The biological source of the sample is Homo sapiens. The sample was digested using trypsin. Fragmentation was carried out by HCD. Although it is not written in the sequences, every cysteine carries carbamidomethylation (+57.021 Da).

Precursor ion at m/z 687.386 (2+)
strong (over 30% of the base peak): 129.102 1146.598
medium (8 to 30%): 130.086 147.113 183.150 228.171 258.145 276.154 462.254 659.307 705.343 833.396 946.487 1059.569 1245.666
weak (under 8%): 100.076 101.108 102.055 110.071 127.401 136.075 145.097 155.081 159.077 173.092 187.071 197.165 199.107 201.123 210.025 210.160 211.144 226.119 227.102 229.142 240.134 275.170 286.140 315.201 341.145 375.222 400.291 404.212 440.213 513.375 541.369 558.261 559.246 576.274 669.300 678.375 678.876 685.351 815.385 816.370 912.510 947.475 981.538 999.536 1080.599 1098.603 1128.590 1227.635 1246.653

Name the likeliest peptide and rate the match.
KVSLLQNESVEK
Assignment confidence: very high, 99%
Alternative assignments: none close

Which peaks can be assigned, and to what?
- 101.108: a1
- 102.055: imm(E)
- 129.102: y1-H2O
- 130.086: y1-NH3
- 147.113: y1
- 201.123: int(SL)
- 210.160: b2-H2O
- 211.144: b2-NH3
- 228.171: b2
- 258.145: y2-H2O
- 276.154: y2
- 315.201: b3
- 375.222: y3
- 462.254: y4
- 513.375: a5
- 541.369: b5
- 678.375: precursor-H2O(2+)
- 678.876: precursor-NH3(2+)
- 705.343: y6
- 815.385: y7-H2O
- 816.370: y7-NH3
- 833.396: y7
- 912.510: b8
- 946.487: y8
- 981.538: b9-H2O
- 999.536: b9
- 1059.569: y9
- 1080.599: b10-H2O
- 1098.603: b10
- 1128.590: y10-H2O
- 1146.598: y10
- 1227.635: b11
- 1245.666: y11